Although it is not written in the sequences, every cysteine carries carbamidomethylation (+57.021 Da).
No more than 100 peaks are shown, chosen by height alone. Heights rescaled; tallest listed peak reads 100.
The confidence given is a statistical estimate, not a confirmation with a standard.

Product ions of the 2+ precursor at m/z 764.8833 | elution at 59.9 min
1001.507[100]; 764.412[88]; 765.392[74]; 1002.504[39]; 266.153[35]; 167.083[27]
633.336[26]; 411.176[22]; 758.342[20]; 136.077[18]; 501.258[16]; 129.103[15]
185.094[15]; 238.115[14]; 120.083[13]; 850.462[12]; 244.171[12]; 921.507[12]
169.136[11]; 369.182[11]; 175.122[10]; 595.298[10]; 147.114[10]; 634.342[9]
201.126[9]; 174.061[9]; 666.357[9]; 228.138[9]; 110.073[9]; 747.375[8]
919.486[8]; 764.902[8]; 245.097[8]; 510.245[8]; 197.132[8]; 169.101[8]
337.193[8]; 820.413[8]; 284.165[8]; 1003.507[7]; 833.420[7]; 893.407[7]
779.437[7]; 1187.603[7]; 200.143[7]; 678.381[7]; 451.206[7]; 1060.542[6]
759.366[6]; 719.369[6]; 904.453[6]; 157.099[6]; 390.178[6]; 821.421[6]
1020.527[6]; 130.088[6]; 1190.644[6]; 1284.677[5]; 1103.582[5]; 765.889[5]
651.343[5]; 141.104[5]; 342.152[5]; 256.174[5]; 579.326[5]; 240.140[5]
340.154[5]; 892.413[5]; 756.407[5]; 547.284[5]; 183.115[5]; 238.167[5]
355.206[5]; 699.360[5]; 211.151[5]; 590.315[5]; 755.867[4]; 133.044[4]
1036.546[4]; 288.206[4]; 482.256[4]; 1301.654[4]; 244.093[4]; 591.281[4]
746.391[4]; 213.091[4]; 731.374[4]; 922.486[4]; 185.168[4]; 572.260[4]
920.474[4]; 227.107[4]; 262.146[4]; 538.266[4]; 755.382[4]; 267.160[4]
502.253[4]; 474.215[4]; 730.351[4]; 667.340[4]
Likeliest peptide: (+42.01)-MAPSVPAAEPEYPK - 99%
Modifications: acetylation on the N-terminus; Precursor mass error: +15.8 ppm; Share of listed intensity explained: 38%; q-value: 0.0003; From protein: Adenylate kinase 2, mitochondrial (AK2, P54819); Precursor neutral mass: 1527.752 Da; Order not shown by the fragments: S4-V5, A8-E9, P10-Y12
What each peak is:
ion	m/z
y1-H2O	129.103
y1-NH3	130.088
imm Y	136.077
y1	147.114
b1	174.061
y2	244.171
b2	245.097
internal PSV-H2O	266.153
internal PSV-H2O M+1	267.160
internal PSV	284.165
b3	342.152
internal PAAE	369.182
b4-H2O	411.176
y9^2+	501.258
b5-H2O	510.245
y5	633.336
y5 M+1	634.342
prec-H2O^2+	755.867
y7	833.420
y8	904.453
y9	1001.507
y9 M+1	1002.504
y9 M+2	1003.507
y11	1187.603
y12	1284.677

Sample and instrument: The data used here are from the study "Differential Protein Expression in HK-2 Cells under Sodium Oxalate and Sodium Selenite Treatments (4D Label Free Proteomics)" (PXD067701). This one is from Homo sapiens. Conditions of this sample: strain: HK-2; material: cells. Cleavage enzyme: trypsin. Peptides were fragmented with HCD and the spectra were recorded on Q Exactive.